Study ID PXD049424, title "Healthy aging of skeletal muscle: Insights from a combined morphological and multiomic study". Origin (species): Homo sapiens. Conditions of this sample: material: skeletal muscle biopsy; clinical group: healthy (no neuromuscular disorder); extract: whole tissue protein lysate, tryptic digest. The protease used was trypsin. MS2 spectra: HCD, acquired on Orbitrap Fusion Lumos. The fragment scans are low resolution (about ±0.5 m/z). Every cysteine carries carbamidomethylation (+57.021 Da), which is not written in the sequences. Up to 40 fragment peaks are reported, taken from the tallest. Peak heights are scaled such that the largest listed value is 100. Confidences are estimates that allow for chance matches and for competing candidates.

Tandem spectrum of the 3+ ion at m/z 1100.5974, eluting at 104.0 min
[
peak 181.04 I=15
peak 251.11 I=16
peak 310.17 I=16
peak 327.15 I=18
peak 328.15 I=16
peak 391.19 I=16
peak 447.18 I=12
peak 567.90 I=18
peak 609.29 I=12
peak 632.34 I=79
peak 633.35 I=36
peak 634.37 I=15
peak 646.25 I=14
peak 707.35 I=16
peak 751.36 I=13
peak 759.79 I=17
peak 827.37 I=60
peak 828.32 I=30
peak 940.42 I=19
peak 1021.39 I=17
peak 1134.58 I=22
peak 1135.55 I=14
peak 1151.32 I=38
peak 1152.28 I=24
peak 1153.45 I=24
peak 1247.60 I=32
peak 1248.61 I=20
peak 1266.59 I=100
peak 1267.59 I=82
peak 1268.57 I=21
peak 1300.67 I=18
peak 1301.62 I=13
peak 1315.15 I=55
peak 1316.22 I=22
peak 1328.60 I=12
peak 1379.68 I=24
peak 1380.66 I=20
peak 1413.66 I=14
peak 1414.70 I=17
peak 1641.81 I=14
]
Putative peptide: HLTEILGEQLLSTTLDGVLPTQLPSPEELR - 90%
PTMs: none
Error: +1.3 ppm
Share of listed intensity explained: 46%
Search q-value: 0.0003
Organism: Homo sapiens
Observed mass: 3298.770 Da
Order not fixed by the main ion series: H1-L2, T3-L6, G7-E8, S12-V18, P20-Q22, P24-R30
Ion assignments:
251.11  b2
447.18  b8++
567.90  b10++
707.35  b6
827.37  y7
828.32  y7 M+1
940.42  y8
1021.39  b9
1134.58  b10
1135.55  b10 M+1
1247.60  b11
1266.59  y11
1267.59  y11 M+1
1379.68  y12
1380.66  y12 M+1